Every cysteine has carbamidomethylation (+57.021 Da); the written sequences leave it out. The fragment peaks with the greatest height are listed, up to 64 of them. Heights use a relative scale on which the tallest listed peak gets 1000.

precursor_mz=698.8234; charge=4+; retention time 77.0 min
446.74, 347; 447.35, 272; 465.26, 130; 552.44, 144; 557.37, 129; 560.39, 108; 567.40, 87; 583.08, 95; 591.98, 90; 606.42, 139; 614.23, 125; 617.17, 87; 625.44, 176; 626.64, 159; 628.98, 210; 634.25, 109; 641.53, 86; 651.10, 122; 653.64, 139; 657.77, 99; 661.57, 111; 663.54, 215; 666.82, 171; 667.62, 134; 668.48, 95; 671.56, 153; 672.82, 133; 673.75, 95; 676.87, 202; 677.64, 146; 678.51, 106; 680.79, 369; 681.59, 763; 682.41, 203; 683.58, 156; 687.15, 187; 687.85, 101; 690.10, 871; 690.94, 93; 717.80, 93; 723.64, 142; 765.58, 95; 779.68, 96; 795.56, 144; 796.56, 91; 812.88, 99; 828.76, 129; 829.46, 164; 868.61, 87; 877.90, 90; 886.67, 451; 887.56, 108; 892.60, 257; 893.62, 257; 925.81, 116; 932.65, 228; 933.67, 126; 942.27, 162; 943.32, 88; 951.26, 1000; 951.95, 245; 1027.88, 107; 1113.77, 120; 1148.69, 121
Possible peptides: {"DKNSITNESHWTNEDEPGLSVYEK": "very likely, 90%"}
Modifications: none | Molecular formula: C119H178N32O46 | Precursor error: +2.6 ppm | Explained intensity: 35% | From protein: Oxidoreductase family protein (NWMN_0321, A0A0H3K658) | Position in protein: 135-158 | Protein's organism: Staphylococcus aureus | Neutral mass: 2791.264 Da
Assigned peaks: 446.74 y8^2+; 625.44 y5; 681.59 y12-H2O^2+; 690.10 y12^2+; 795.56 y7; 796.56 y7 iso1; 886.67 b15^2+; 892.60 y8; 951.26 b16^2+

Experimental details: The sample under study is from Staphylococcus aureus subsp. aureus str. Newman. Peptides were produced with trypsin as the protease. Spectra were acquired by CID fragmentation. The fragment scans are low resolution (about ±0.5 m/z).